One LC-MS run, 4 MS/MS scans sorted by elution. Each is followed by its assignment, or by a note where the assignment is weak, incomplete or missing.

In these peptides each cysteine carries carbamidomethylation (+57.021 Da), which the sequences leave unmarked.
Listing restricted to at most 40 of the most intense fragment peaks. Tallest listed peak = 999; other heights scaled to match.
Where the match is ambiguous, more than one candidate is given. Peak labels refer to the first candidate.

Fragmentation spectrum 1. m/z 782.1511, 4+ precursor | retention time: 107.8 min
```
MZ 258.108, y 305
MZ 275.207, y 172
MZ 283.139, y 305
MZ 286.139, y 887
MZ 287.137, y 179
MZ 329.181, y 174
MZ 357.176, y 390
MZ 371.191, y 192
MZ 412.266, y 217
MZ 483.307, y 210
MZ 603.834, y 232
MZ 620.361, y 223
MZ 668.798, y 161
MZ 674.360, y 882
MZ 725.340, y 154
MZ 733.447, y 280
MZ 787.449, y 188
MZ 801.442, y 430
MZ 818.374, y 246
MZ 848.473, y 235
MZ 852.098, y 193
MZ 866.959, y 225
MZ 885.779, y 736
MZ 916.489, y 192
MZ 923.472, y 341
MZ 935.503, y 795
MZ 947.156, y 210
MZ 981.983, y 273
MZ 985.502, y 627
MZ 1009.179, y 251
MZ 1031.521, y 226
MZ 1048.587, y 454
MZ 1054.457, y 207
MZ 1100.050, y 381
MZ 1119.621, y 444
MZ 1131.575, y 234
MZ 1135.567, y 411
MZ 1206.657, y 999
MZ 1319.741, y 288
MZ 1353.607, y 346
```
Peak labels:
286.139  b3
357.176  b4
329.181  a4
Ranked matches:
- VADALTNAVAHVDDM[Oxidation]PNALSALSDLHAHKL [50%]
- TLQEDLVKDVLSNAHIQNELEREFER [10%]

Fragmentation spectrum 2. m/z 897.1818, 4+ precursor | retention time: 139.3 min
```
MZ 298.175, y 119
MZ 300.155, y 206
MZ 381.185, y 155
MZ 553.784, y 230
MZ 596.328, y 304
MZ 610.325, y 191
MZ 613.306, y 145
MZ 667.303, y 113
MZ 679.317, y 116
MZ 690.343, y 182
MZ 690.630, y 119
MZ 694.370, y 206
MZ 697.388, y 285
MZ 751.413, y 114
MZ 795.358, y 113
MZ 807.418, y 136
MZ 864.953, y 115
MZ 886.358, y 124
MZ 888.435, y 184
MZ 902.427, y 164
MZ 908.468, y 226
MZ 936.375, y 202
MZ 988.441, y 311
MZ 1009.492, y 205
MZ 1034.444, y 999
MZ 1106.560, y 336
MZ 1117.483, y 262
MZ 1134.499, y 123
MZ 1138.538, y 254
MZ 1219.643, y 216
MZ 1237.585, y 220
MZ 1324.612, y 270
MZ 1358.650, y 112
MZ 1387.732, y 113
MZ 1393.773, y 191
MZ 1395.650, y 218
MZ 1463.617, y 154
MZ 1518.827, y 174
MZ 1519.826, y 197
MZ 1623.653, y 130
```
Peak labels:
1034.444  y18^2
1106.560  b11
988.441  y9
1324.612  y24-H2O^2
1117.483  y10
553.784  b11^2
1219.643  b12
694.370  b14-H2O^2
300.155  internal LEG
1519.826  b15+i
610.325  b12^2
1518.827  b15
381.185  y4
1463.617  y13
613.306  b6
807.418  b8
1623.653  y14
1134.499  y20^2
298.175  internal SLP
1387.732  b14-H2O
Ranked matches:
- INDGGRPPLEGIVSLPVTFCSCVEGSCFRPAGH [90%]
Calculated monoisotopic mass: 3584.6963 Da
Mass error: +0.5 ppm
Matched intensity: 57%

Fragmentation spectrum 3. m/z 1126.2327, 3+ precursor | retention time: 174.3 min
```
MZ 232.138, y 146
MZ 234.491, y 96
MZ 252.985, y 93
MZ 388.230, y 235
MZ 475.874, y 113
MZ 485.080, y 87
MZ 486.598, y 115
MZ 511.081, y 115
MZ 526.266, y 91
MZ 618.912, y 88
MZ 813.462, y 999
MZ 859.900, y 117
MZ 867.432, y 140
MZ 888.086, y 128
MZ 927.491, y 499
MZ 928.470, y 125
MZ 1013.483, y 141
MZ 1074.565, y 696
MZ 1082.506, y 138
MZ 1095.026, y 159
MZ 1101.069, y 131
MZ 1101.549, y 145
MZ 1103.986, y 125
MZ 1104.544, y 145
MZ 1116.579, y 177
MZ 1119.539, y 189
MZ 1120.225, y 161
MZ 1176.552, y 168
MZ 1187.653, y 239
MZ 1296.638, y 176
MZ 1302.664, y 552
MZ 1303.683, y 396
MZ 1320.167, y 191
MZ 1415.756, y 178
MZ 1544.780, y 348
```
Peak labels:
813.462  y8
1074.565  y10
1302.664  y12
927.491  y9
1544.780  y14
1187.653  y11
388.230  y4
1119.539  b10
1415.756  y13
1176.552  b11
1120.225  p-NH3^3
1095.026  b20^2
232.138  y2
867.432  b8-H2O
859.900  b16^2
Ranked matches:
- SKPQDLTDAYGPPSNFLEIDIFNPQTVGVGR isolated at M+1 [90%]
Calculated monoisotopic mass: 3374.6783 Da
Matched intensity: 63%

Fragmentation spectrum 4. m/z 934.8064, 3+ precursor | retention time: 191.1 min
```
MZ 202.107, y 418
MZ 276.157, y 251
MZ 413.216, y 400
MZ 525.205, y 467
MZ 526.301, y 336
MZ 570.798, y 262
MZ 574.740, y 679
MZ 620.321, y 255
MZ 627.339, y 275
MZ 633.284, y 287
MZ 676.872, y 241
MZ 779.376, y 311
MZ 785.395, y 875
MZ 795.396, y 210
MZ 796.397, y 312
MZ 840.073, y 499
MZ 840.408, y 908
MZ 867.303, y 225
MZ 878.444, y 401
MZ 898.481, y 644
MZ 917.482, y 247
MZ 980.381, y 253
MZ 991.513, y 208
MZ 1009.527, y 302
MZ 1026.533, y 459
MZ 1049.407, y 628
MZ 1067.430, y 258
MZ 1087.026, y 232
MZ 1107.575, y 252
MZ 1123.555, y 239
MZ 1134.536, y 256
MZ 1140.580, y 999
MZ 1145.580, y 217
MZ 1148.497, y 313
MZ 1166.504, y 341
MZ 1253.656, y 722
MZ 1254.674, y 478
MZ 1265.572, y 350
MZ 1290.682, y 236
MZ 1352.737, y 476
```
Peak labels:
1140.580  y9
840.408  y21^3+i
785.395  y6
1253.656  y10
898.481  y7
840.073  y21^3
1352.737  y11
1026.533  y8
413.216  y3
526.301  y4
796.397  y20^3
1009.527  b17^2
627.339  y10^2
570.798  y9^2
276.157  y2
676.872  y11^2
1123.555  y9-NH3
1145.580  y19^2
Ranked matches:
- KRMPCAEDYLSVVLNQLCVLHEK [90%]
Calculated monoisotopic mass: 2801.4027 Da
Mass error: -1.9 ppm
Matched intensity: 54%

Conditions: Organism: Homo sapiens. The sample: material: colon mucosal biopsy (sigmoid colon); clinical group: healthy; treatment: snap frozen; time: 0 min before stabilization; method: label-free nanoLC-MS/MS, Q Exactive Plus, positive HCD. The peptide ions were fragmented by HCD.